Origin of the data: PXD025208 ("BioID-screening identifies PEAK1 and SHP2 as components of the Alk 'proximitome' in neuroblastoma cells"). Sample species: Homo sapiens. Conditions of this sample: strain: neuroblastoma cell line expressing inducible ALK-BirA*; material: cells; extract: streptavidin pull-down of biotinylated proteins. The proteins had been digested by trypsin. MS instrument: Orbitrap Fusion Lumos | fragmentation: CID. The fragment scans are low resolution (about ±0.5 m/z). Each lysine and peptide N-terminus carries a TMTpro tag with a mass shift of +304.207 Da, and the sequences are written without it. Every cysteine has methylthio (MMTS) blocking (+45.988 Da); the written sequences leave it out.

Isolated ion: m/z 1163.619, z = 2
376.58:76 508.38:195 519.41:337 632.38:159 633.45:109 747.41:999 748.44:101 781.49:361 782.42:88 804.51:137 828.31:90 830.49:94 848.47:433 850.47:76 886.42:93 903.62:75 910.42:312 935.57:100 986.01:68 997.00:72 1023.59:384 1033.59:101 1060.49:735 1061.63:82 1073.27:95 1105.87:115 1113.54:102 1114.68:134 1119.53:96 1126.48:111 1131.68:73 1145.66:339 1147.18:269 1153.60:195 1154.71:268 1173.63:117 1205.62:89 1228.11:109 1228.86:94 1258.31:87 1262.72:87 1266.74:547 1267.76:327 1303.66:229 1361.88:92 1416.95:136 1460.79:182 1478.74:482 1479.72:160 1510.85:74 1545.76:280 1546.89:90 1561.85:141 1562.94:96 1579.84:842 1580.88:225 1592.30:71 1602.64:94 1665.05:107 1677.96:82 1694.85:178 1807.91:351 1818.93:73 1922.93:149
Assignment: none found
Neutral mass: 2325.223 Da